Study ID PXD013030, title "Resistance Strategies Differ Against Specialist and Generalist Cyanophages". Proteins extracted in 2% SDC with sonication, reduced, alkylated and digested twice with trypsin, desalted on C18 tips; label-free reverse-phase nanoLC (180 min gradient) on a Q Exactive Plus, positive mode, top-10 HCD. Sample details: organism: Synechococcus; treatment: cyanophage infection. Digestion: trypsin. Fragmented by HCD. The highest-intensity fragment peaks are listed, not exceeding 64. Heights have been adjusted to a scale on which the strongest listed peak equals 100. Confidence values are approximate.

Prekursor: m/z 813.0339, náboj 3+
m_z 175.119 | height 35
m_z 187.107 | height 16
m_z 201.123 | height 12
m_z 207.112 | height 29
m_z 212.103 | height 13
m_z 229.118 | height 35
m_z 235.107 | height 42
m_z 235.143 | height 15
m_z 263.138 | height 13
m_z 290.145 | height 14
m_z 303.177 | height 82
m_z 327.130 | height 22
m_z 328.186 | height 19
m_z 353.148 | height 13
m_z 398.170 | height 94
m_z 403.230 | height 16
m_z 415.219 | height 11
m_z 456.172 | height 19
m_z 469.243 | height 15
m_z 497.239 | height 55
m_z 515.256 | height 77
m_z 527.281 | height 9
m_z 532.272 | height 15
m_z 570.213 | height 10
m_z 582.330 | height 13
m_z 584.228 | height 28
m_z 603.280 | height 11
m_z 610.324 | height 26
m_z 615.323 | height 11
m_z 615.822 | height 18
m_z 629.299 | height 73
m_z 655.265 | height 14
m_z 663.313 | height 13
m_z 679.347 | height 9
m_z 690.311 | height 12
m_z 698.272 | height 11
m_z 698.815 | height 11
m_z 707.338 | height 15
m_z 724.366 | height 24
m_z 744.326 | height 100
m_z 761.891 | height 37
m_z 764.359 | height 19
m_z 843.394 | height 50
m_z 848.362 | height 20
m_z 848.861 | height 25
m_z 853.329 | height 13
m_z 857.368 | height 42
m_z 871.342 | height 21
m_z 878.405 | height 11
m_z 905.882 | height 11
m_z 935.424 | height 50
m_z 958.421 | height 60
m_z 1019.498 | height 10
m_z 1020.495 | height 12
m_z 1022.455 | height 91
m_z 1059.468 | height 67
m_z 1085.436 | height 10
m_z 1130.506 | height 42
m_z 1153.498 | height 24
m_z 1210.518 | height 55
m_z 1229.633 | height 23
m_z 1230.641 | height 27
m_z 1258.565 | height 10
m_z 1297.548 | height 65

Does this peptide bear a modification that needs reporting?
No modifications to list.

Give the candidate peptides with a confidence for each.
AYYVLNPNDEQATDVDNPDQR (0.99)

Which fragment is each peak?
175.119 (y1 +R) | 303.177 (y2 +Q) | 515.256 (y4 +PD) | 629.299 (y5 +N) | 744.326 (y6 +D) | 843.394 (y7 +V) | 958.421 (y8 +D) | 1059.468 (y9 +T) | 1130.506 (y10 +A) | 1258.565 (y11 +Q) | 857.368 (y15++) | 235.107 (b2 +AY) | 398.170 (b3 +Y) | 497.239 (b4 +V) | 610.324 (b5 +L) | 724.366 (b6 +N) | 848.362 (y15-H2O++) | 848.861 (y15-NH3++) | 905.882 (y16-NH3++) | 707.338 (b6-NH3) | 207.112 (a2) | 469.243 (a4) | 582.330 (a5) | 212.103 (int. NP) | 235.143 (int. YV-CO) | 263.138 (int. YV) | 327.130 (int. PND) | 456.172 (int. PNDE) | 584.228 (int. PNDEQ) | 655.265 (int. PNDEQA)
Probable co-eluting peptide: LDVSGMSGNTMEIDR [z=2] - 229.118 (b2) | 290.145 (y2) | 328.186 (b3) | 403.230 (y3) | 415.219 (b4) | 532.272 (y4) | 603.280 (b6) | 663.313 (y5) | 690.311 (b7) | 764.359 (y6) | 878.405 (y7) | 935.424 (y8) | 1022.455 (y9) | 1153.498 (y10) | 1210.518 (y11) | 1297.548 (y12)